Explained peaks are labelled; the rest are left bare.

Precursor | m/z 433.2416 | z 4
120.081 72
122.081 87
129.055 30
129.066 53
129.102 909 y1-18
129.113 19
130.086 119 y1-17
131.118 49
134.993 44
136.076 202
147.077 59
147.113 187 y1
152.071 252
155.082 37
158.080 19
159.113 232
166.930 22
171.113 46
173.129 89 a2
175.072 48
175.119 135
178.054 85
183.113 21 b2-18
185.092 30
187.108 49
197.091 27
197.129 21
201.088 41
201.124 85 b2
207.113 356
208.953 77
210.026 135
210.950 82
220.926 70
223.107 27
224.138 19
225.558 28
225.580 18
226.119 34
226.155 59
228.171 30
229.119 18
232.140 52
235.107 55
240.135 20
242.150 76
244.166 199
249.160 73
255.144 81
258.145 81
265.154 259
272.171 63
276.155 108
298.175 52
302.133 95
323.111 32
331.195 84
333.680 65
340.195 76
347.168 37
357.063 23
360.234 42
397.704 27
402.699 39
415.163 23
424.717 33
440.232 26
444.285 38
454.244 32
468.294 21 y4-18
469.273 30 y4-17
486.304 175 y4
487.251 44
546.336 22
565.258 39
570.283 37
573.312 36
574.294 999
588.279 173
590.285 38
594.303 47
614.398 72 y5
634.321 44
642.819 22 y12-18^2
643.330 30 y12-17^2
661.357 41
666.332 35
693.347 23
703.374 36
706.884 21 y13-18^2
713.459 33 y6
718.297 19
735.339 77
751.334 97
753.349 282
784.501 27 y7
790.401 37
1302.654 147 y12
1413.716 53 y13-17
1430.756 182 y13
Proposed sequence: LSVKDSSNDAVKPNKK [0.90]
Mods: none
Formula: C73H128N22O26
Calculated mass: 1728.9370 Da
Precursor error: +0.2 ppm
Explained intensity: 25%
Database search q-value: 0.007
Protein match: Threonine--tRNA ligase, cytoplasmic (THS1, P04801)
Location: 15-30

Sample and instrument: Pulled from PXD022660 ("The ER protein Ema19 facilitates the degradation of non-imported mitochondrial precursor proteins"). Species listed for the study: Chlamydomonas reinhardtii and Saccharomyces cerevisiae. Yeast grown in full glucose medium, glass-bead lysis, GFP-Trap pull-down, on-bead trypsin digest, C18 stage tips; 30 cm C18 column, 90 min gradient, Q Exactive HF, data-dependent top15 HCD. Experimental condition: material: cell lysate; medium: full medium with 2% glucose; extract: GFP-Trap co-immunoprecipitation, on-bead tryptic digest. Peptides were produced with trypsin as the protease. The data come from Q Exactive HF. Multiply charged fragments may be listed at their singly charged m/z, since the data were charge-deconvoluted.